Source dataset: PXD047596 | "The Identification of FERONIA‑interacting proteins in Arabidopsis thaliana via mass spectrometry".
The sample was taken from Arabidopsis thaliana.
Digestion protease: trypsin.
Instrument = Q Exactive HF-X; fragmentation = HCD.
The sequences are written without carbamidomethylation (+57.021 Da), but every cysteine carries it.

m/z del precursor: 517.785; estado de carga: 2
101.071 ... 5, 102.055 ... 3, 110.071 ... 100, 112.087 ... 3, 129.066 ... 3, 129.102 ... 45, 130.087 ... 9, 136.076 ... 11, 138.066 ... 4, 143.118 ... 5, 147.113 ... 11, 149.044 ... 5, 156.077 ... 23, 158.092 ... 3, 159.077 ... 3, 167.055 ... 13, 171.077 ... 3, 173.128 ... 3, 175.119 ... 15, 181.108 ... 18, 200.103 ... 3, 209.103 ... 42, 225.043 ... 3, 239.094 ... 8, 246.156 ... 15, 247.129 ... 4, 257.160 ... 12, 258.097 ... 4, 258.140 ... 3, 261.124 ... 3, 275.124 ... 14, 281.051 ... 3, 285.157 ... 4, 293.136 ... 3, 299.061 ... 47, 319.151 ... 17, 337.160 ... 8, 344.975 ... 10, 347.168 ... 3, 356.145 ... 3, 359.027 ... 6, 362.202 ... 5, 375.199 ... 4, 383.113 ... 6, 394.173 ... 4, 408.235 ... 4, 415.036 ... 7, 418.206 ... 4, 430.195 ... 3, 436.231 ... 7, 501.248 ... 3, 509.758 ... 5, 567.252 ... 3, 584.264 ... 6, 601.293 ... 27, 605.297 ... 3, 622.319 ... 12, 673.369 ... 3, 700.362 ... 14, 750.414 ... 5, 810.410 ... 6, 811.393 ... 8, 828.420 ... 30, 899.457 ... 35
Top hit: GGGIKPYSQK (0.90)
Mods: none
Elemental formula: C46H75N13O14
Intensity explained: 18%
Backbone bonds with an ion: 4 of 9
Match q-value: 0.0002
Observed mass: 1033.555 Da
Residues the ladder does not order: G1-I4, P6-Y7, S8-Q9
Fragment matches: [(101.07, "Imm-Q"), (129.10, "y1-H2O"), (130.09, "y1-NH3"), (136.08, "Imm-Y"), (147.11, "y1"), (257.16, "y2-H2O"), (285.16, "b4"), (362.20, "y3"), (605.30, "y5-NH3"), (622.32, "y5"), (673.37, "b7"), (750.41, "y6")]